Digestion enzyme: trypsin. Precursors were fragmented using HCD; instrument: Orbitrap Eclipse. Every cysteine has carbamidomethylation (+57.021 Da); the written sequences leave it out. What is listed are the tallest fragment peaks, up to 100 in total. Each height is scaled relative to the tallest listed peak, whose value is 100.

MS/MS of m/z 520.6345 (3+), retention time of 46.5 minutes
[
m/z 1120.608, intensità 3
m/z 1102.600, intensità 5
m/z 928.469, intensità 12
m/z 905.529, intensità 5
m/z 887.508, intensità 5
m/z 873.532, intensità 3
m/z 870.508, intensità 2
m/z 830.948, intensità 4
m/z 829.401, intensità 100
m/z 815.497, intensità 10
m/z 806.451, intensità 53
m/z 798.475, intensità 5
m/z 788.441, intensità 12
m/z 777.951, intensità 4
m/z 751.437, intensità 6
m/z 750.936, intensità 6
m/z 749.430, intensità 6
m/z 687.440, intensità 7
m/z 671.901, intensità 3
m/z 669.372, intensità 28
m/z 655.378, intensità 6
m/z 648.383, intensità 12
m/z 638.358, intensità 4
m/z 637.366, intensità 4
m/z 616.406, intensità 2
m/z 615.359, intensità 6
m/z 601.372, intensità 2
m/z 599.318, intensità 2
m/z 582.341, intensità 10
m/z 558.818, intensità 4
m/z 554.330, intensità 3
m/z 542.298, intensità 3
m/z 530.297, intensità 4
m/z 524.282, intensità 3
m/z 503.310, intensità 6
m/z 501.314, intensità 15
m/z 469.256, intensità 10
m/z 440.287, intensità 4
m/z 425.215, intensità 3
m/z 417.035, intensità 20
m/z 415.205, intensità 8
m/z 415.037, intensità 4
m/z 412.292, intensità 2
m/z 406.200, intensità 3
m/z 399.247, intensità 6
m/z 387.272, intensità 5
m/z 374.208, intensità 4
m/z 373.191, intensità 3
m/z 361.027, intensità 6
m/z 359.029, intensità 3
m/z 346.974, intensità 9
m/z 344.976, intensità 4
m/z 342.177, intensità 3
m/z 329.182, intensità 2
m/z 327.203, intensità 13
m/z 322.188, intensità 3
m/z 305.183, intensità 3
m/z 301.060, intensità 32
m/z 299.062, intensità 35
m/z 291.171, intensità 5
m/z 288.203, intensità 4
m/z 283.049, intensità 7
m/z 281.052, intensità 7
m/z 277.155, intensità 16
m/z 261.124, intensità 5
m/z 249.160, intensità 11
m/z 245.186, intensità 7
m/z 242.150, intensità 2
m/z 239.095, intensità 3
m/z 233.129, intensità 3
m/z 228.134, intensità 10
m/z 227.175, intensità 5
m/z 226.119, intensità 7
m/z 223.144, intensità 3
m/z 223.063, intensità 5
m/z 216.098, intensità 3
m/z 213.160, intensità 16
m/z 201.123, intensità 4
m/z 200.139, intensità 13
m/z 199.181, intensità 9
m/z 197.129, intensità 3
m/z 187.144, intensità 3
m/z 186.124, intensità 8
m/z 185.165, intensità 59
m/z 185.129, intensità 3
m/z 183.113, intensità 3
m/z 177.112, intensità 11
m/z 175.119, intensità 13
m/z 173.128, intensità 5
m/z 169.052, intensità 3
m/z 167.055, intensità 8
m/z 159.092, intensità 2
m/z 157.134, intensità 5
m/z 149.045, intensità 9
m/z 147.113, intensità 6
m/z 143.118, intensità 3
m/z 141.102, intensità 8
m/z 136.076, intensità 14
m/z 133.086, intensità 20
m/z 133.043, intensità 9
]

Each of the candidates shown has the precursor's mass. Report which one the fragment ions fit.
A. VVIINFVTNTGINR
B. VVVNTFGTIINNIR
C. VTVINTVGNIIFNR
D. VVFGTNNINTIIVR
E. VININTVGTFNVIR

Selected: E, VININTVGTFNVIR. b and y ions matched: 1 for A, 2 for B, 2 for C, 2 for D and 13 for E.

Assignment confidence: confident, 99%
Fragment annotation: y1 at 175.12, a2 at 185.17, b2 at 213.16, y2 at 288.20, b3 at 327.20, int(INT) at 329.18, int(NIN) at 342.18, y3 at 387.27, a4 at 412.29, b4 at 440.29, y4 at 501.31, b5 at 554.33, b6-H2O at 637.37, y5 at 648.38, b6 at 655.38, y6 at 749.43, y7-H2O at 788.44, y7 at 806.45, y8-H2O at 887.51, y10-H2O at 1102.60, y10 at 1120.61
Likely also present: LVCSLFFR/2 at m/z 521.28, with y2 at 322.19, b3 at 373.19, y3 at 469.26, y4 at 582.34, y5 at 669.37, y6 at 829.40, y7 at 928.47